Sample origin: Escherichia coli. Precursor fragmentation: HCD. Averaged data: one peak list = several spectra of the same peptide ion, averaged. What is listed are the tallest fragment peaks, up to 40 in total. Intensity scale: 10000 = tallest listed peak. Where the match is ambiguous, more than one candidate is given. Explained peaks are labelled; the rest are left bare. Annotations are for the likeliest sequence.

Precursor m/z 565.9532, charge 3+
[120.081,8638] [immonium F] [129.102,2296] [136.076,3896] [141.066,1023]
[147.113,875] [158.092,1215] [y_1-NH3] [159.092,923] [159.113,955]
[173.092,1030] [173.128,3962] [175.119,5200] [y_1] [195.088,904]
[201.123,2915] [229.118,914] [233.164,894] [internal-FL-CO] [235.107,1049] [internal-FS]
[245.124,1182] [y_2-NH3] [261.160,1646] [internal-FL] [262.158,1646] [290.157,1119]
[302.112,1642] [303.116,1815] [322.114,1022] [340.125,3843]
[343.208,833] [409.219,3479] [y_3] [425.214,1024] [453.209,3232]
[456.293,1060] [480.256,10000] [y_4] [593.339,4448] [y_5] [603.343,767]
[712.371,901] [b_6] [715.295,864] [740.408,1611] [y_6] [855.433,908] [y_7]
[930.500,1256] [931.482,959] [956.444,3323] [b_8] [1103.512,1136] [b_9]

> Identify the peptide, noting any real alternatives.
LQRQGEEDFLAFSR, firm, 99%

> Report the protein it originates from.
Nucleoid-associated protein YejK (yejK, P33920), residues 69 to 82.

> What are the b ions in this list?
b6, b8 and b9.

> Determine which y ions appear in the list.
y1, y3, y4, y5, y6 and y7.

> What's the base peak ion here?
Ion y_4 is the peak at m/z 480.256: the last 4 residues (AFSR), charge 1+.